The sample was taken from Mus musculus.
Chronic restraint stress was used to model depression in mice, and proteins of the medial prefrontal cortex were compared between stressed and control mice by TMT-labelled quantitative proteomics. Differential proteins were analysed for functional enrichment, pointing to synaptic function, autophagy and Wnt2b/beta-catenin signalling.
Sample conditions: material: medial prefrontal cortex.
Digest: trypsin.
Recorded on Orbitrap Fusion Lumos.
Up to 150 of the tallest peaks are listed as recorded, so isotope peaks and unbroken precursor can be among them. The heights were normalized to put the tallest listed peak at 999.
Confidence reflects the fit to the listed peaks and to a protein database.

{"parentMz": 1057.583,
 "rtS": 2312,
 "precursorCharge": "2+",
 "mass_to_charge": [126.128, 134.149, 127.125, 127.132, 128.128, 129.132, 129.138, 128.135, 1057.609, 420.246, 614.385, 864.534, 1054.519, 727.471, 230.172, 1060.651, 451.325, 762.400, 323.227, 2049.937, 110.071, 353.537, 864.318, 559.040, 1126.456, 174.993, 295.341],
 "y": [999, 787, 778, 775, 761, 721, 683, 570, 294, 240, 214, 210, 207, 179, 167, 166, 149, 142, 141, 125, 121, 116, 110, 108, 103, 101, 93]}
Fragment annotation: 451.325 = y1 | 614.385 = y2 | 727.471 = y3 | 1060.651 = y6 | 420.246 = b1 | 1054.519 = b7 | 126.128 = tag reporter | 127.125 = tag reporter | 127.132 = tag reporter | 128.128 = tag reporter | 128.135 = tag reporter | 129.132 = tag reporter | 129.138 = tag reporter | 134.149 = tag reporter
First choice: (tmtpro)-DVGPMYSYVALYK(tmtpro)
Confidence: fairly confident
PTMs: a TMTpro tag on the N-terminus and a TMTpro tag on K13
Formula: C87[13C]14H154N16[15N]4O26S
Theoretical neutral mass: 2113.1415 Da
Backbone bonds with an ion: 5 of 12
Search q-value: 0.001
From protein: SH3 and cysteine-rich domain-containing protein 2 (Stac2, Q8R1B0)
Residues: 287-299
Taxon: Mus musculus
Order taken from the database: V2-S7, Y8-A10